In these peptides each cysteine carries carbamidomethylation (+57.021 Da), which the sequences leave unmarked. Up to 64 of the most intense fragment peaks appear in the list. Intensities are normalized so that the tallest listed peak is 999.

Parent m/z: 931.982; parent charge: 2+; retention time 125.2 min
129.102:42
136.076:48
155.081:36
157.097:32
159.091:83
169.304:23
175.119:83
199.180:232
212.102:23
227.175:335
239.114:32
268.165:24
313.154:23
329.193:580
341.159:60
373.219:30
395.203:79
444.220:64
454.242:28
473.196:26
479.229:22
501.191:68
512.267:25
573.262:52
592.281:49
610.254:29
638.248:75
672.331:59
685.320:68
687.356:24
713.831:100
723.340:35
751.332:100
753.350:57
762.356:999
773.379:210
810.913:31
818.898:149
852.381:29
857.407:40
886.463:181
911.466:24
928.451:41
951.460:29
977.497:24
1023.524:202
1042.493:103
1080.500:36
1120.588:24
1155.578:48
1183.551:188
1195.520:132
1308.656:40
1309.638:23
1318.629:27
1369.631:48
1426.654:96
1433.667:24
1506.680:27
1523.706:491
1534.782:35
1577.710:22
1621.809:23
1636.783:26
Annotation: {"int PG": 155.081, "W immonium": 159.091, "y1": 175.119, "a2": 199.180, "b2": 227.175, "int LPG": 268.165, "y3": 329.193, "int PGW": 341.159, "y4": 444.220, "int LPGW": 454.242, "int PGWC": 501.191, "y9^2+": 512.267, "y5": 573.262, "y10^2+": 592.281, "int PGWCH": 638.248, "y6": 672.331, "y11^2+": 685.320, "y12^2+": 713.831, "int PGWCHL": 751.332, "y13-18^2+": 753.350, "y13^2+": 762.356, "y7": 773.379, "y14^2+": 818.898, "y8": 886.463, "b8": 977.497, "y9": 1023.524, "y10": 1183.551, "y11": 1369.631, "y12": 1426.654, "y13-17": 1506.680, "y13": 1523.706, "b13": 1534.782, "y14": 1636.783}
Possible peptides:
#1 LLLPGWCHLTVEDGPR (confidence 0.99)
Modifications: only the fixed ones | Formula: C84H131N23O23S | Monoisotopic mass: 1861.9509 Da | Matched intensity: 81% | Bonds covered: 13 of 15 | Source protein: Neurochondrin (Ncdn, Q9Z0E0) | Position in protein: 463-478 | Taxon: Mus musculus | Neutral mass: 1861.949 Da

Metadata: Source organism: Mus musculus. Protease used: trypsin. Run on Q Exactive Plus, fragmented with HCD.